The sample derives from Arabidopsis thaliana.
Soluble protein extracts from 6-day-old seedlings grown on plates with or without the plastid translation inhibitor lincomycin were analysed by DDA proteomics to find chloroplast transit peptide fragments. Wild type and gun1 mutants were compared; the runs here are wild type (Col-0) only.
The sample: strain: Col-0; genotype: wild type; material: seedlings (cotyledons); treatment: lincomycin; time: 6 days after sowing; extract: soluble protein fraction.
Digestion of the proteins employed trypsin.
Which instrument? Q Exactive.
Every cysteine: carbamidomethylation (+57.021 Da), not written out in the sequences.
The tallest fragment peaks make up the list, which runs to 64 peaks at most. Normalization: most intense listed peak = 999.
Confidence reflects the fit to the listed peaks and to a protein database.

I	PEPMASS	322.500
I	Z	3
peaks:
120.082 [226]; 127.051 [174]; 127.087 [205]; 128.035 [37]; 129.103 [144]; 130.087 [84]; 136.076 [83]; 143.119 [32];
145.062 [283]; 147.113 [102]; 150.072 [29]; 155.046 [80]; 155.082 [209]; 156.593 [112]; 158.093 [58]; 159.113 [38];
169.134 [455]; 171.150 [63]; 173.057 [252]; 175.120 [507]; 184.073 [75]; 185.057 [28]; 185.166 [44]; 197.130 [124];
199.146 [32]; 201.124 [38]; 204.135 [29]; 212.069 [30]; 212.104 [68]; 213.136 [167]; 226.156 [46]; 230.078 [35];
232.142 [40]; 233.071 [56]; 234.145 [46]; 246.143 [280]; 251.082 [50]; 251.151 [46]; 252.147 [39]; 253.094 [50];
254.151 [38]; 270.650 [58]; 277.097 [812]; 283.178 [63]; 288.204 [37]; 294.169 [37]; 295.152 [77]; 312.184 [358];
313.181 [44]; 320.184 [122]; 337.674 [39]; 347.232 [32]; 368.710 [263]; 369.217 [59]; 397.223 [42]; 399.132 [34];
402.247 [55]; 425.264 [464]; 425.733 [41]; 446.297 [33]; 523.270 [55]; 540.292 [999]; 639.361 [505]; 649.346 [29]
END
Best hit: N(+0.98)GGPVDIHR 99%
Modified residues: deamidation on N1; Intensity explained: 64%; Cleavages seen: 8 of 8
Annotated peaks: 127.087 int GP-CO, 145.062 a2, 155.046 b2-H2O, 155.082 int GP, 156.593 y2^2, 158.093 y1-NH3, 169.134 int PV-CO, 173.057 b2, 175.120 y1, 197.130 int PV, 212.069 b3-H2O, 212.104 int GGP, 213.136 y3^2, 230.078 b3, 246.143 y6^3, 251.151 int IH, 254.151 int GPV, 270.650 y4^2, 294.169 y2-H2O, 295.152 y2-NH3, 320.184 y5^2, 368.710 y6^2, 397.223 y7^2, 425.264 y3, 425.733 y8^2, 523.270 y4-NH3, 540.292 y4, 639.361 y5